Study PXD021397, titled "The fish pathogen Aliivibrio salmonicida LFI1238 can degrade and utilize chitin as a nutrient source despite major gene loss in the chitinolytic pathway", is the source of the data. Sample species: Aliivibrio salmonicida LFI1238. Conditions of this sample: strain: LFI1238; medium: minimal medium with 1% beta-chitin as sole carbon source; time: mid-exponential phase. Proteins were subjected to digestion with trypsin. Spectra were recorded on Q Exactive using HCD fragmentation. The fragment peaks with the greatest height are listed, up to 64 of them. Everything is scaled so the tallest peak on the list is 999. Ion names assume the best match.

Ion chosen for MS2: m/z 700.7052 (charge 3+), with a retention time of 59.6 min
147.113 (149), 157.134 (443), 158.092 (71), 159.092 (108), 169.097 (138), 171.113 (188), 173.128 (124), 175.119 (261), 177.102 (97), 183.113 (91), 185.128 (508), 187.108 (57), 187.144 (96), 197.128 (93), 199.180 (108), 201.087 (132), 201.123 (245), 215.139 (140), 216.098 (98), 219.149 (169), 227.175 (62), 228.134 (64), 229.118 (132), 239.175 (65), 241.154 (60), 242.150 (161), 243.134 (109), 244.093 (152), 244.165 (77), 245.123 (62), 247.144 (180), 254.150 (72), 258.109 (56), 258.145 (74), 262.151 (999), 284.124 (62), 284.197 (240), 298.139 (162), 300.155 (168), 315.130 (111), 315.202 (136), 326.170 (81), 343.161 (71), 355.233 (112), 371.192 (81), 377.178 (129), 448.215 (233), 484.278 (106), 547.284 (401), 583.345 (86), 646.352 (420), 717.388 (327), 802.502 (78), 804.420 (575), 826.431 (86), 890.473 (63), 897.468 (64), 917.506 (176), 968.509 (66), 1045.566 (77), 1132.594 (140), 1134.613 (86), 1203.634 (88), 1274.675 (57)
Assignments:
  175.119 y1+ +R
  262.151 y2+ +S
  377.178 y3+ +D
  448.215 y4+ +A
  547.284 y5+ +V
  646.352 y6+ +V
  717.388 y7+ +A
  804.420 y8+ +S
  917.506 y9+ +L
  1045.566 y11+ +GA
  1132.594 y12+ +S
  1203.634 y13+ +A
  1274.675 y14+ +A
  185.128 b2+ +AI
  284.197 b3+ +V
  355.233 b4+ +A
  484.278 b5+ +E
  583.345 b6+ +V
  826.431 b8+ +NE
  897.468 b9+ +A
  968.509 b10+ +A
  158.092 y1-NH3+
  245.123 y2-NH3+
  216.098 y4-NH3++
  157.134 a2+
  171.113 int VA
  173.128 int LS-CO
  183.113 int LS-H2O
  201.087 int AE
  201.123 int LS
  229.118 int EV
  242.150 int GAL
  244.093 int NE
  258.145 int SAV
  300.155 int VAE
  315.130 int NEA
  343.161 int EVN
Putative peptide: AIVAEVNEAASGALSAVVADSR
Match confidence: very strong, 99%
Modifications: none; Calculated monoisotopic mass: 2099.0859 Da; Mass error: +3.8 ppm; Explained intensity: 74%; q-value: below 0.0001; Protein match: Large ribosomal subunit protein uL10 (rplJ, B6ENR5); Location: 10-31; Species: Aliivibrio salmonicida; Precursor neutral mass: 2099.094 Da; Order not shown by the fragments: A1-I2, N7-E8, G12-A13